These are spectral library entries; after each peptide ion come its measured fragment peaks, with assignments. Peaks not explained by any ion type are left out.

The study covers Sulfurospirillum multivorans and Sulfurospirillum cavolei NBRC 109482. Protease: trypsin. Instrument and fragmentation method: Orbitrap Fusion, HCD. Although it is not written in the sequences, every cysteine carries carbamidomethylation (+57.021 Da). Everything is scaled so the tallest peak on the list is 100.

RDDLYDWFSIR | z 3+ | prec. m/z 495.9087
- pic 120.081 intensité 36 [F immonium]
- pic 136.076 intensité 64 [Y immonium]
- pic 157.108 intensité 1 [y1-H2O]
- pic 158.092 intensité 4 [y1-NH3]
- pic 159.092 intensité 73 [W immonium]
- pic 173.128 intensité 9 [internal SI-CO]
- pic 175.119 intensité 22 [y1]
- pic 201.123 intensité 6 [internal SI]
- pic 207.113 intensité 1 [internal FS-CO]
- pic 235.108 intensité 2 [internal FS]
- pic 261.655 intensité 4 [y4^2]
- pic 271.176 intensité 4 [y2-NH3]
- pic 272.135 intensité 4 [b2]
- pic 274.118 intensité 9 [internal DW-CO]
- pic 279.097 intensité 6 [internal YD]
- pic 288.203 intensité 8 [y2]
- pic 302.113 intensité 6 [internal DW]
- pic 346.182 intensité 10 [y5-NH3^2]
- pic 358.208 intensité 4 [y3-NH3]
- pic 370.135 intensité 4 [b3-NH3]
- pic 375.235 intensité 66 [y3]
- pic 387.162 intensité 56 [b3]
- pic 472.252 intensité 3 [a4]
- pic 483.220 intensité 1 [b4-NH3]
- pic 489.905 intensité 2 [prec-H2O^3]
- pic 500.246 intensité 68 [b4]
- pic 505.277 intensité 4 [y4-NH3]
- pic 522.304 intensité 94 [y4]
- pic 635.315 intensité 11 [a5]
- pic 663.310 intensité 26 [b5]
- pic 708.383 intensité 37 [y5]
- pic 761.310 intensité 5 [b6-NH3]
- pic 778.337 intensité 100 [b6]
- pic 805.400 intensité 3 [y6-H2O]
- pic 823.410 intensité 26 [y6]
- pic 936.422 intensité 4 [a7]
- pic 964.417 intensité 14 [b7]
- pic 986.473 intensité 2 [y7]
Match confidence: 99%

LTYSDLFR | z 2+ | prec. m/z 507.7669
- pic 120.081 intensité 3 [F immonium]
- pic 136.076 intensité 38 [Y immonium]
- pic 158.093 intensité 2 [y1-NH3]
- pic 175.119 intensité 10 [y1]
- pic 187.144 intensité 41 [a2]
- pic 197.129 intensité 8 [b2-H2O]
- pic 201.124 intensité 2 [internal DL-CO]
- pic 215.139 intensité 22 [b2]
- pic 223.108 intensité 3 [internal YS-CO]
- pic 229.118 intensité 1 [internal DL]
- pic 233.165 intensité 5 [internal LF-CO]
- pic 237.124 intensité 10 [internal TY-CO]
- pic 247.108 intensité 2 [internal TY-H2O]
- pic 251.103 intensité 2 [internal YS]
- pic 261.160 intensité 2 [internal LF]
- pic 265.118 intensité 2 [internal TY]
- pic 305.161 intensité 4 [y2-NH3]
- pic 316.150 intensité 2 [internal SDL]
- pic 322.188 intensité 4 [y2]
- pic 360.192 intensité 2 [b3-H2O]
- pic 366.130 intensité 3 [internal YSD]
- pic 400.701 intensité 1 [y6^2]
- pic 418.245 intensité 1 [y3-NH3]
- pic 435.272 intensité 22 [y3]
- pic 442.220 intensité 1 [y7-H2O^2]
- pic 479.214 intensité 1 [internal YSDL]
- pic 533.273 intensité 1 [y4-NH3]
- pic 550.299 intensité 14 [y4]
- pic 619.322 intensité 1 [y5-H2O]
- pic 637.332 intensité 48 [y5]
- pic 782.385 intensité 3 [y6-H2O]
- pic 783.370 intensité 2 [y6-NH3]
- pic 800.395 intensité 100 [y6]
- pic 883.433 intensité 4 [y7-H2O]
- pic 901.443 intensité 40 [y7]
Match confidence: 99%